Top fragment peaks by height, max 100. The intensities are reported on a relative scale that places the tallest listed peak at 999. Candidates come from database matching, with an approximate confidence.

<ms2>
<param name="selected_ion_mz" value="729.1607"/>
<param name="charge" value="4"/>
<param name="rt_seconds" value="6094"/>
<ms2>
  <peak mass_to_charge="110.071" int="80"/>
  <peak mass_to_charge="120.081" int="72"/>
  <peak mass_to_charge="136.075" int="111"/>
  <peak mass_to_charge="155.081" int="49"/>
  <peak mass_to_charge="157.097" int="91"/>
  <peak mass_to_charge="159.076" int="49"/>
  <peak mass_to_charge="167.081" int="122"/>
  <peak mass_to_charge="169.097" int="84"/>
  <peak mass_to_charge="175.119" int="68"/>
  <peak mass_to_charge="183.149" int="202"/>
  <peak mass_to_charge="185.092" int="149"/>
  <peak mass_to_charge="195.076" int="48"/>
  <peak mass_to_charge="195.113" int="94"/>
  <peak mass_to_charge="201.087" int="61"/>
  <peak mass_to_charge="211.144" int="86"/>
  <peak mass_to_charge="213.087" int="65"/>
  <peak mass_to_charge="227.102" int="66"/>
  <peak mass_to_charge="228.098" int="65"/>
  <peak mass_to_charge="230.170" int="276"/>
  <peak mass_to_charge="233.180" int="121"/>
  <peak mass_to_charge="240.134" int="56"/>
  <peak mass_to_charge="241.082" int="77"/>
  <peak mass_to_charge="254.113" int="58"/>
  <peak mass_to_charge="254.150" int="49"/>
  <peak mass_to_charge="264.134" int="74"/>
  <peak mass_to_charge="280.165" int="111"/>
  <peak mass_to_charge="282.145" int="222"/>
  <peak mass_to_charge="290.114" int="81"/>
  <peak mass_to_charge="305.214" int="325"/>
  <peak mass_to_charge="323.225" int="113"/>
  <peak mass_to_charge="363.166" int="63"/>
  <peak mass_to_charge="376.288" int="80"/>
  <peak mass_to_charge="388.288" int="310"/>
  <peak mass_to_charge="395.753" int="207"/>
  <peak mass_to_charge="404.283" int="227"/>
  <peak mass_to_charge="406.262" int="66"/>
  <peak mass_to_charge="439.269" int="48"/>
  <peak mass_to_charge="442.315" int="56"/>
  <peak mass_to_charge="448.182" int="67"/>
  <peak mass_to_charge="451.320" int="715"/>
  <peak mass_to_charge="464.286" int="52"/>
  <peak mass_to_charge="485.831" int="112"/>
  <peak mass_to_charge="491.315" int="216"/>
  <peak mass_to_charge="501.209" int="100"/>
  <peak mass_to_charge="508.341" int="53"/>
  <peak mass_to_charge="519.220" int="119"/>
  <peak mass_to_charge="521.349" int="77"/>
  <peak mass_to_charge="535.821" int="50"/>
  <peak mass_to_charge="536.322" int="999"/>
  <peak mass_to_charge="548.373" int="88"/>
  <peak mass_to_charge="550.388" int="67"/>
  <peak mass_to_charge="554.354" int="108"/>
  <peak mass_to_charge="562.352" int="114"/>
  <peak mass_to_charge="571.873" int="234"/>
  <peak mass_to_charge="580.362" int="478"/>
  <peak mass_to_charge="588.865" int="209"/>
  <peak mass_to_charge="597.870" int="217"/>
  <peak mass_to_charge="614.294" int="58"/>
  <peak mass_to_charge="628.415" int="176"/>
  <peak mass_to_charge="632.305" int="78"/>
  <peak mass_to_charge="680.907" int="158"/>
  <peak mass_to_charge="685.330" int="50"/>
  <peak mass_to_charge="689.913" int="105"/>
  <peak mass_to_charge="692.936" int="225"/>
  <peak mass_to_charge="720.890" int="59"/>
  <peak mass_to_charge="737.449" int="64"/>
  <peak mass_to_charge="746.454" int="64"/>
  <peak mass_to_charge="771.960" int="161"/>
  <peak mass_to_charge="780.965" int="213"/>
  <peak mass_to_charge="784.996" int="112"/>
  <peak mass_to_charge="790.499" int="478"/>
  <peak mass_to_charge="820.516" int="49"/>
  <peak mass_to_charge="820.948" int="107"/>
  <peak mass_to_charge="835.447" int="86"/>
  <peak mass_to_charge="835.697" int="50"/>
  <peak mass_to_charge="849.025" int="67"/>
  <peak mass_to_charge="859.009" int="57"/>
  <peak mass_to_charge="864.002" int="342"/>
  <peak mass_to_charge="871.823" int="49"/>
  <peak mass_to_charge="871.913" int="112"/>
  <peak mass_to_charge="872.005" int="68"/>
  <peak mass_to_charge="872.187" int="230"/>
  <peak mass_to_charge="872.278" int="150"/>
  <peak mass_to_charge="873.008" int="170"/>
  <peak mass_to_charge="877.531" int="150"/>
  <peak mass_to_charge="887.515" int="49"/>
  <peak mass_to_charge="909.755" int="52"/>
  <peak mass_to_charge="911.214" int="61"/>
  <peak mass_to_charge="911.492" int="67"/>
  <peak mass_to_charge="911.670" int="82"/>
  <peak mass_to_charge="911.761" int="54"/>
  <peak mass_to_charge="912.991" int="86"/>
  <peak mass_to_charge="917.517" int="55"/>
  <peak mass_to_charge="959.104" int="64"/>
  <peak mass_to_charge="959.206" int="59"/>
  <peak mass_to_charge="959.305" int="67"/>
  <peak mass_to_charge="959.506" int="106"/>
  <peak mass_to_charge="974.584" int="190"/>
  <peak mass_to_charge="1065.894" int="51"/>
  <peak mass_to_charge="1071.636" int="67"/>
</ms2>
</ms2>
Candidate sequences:
#1 [+304.2071]-VSPSK[+304.2071]S[+79.9663]PSLSPSPPSPLEK[+304.2071]: low
#2 [+304.2071]-VSPSK[+304.2071]SPSLS[+79.9663]PSPPSPLEK[+304.2071]: very low
#3 [+304.2071]-VSPSK[+304.2071]SPS[+79.9663]LSPSPPSPLEK[+304.2071]: very low
Protein match: Microtubule-associated protein 1B (MAP1B, P46821) | Residues: 1251-1269 | Taxon: Homo sapiens
Peak assignments for the leading candidate: 264.134 [internal PSP-H2O], 282.145 [internal PSP], 305.214 [whole tag], 376.288 [a(1)], 395.753 [y(4)^2], 404.283 [b(1)], 439.269 [y(5)^2], 451.320 [y(1)], 491.315 [b(2)], 536.322 [y(7)^2], 554.354 [b(5)^2], 562.352 [y(2)-H2O], 580.362 [y(2)], 588.865 [b(6)-H3PO4^2], 680.907 [b(8)-H3PO4^2], 720.890 [b(8)-H2O^2], 737.449 [b(9)-H3PO4^2], 780.965 [b(10)-H3PO4^2], 790.499 [y(4)], 820.948 [b(10)-H2O^2], 873.008 [b(12)-H3PO4^2], 877.531 [y(5)], 912.991 [b(12)-H2O^2], 974.584 [y(6)], 1071.636 [y(7)]

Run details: organism=Homo sapiens. Organoids were sonicated and digested with trypsin on S-Traps, then labelled in five TMTpro 16-plexes with a pooled reference channel. Peptides were split for high-pH reverse-phase fractionation (8 fractions) and Fe-NTA phosphopeptide enrichment (5 fractions), then analysed on an Orbitrap Fusion Lumos. Proteins were cut into peptides with trypsin. MS/MS on Orbitrap Fusion Lumos, fragmentation by HCD.